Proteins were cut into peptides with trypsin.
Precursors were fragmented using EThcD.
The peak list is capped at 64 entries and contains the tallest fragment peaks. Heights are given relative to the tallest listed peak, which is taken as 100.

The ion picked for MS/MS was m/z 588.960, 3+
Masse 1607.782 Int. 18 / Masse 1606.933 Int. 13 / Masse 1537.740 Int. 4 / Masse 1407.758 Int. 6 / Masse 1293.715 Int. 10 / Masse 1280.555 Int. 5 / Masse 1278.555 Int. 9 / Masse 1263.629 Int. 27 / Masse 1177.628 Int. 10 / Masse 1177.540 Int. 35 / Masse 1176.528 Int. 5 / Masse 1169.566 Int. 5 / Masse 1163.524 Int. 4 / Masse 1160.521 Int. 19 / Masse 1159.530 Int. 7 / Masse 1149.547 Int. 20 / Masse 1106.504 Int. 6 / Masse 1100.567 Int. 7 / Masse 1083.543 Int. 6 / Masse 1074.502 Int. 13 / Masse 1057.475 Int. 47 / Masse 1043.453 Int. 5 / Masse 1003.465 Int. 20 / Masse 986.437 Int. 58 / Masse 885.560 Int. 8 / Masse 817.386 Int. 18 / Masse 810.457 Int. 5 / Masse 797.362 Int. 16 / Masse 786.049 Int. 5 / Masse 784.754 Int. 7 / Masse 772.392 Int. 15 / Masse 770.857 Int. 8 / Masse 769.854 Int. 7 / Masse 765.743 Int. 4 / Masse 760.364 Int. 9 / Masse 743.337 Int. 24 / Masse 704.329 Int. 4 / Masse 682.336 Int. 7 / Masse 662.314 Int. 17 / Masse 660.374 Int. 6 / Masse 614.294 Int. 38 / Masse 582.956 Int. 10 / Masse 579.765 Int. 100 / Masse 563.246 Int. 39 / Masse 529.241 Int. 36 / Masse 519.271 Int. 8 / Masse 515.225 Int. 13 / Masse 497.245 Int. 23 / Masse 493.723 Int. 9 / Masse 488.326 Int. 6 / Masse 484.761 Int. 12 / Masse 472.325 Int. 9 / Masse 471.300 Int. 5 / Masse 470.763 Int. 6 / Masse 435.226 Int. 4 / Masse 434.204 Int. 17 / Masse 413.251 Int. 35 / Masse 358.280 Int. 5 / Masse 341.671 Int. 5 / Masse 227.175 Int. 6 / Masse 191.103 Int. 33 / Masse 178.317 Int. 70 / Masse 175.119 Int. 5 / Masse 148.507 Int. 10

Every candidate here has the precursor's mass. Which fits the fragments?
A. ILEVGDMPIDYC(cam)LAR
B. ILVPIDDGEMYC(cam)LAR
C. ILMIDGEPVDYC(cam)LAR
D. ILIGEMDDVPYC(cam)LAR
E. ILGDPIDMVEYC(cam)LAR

C, i.e. ILMIDGEPVDYC(cam)LAR.

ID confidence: very high, 99%
Matched peaks: 1263.629: c11; 497.245: y8^2; 1607.782: c14; 817.386: y14-H2O^2; 797.362: y6; 772.392: b7; 582.956: prec-H2O^3; 1278.555: z11; 519.271: y4; 1100.567: c10; 769.854: y13^2; 682.336: y5; 488.326: c4; 1083.543: b10; 660.374: c6; 1106.504: z9; 227.175: b2; 175.119: y1; 471.300: b4; 341.671: y5^2; 704.329: y12^2; 1163.524: z10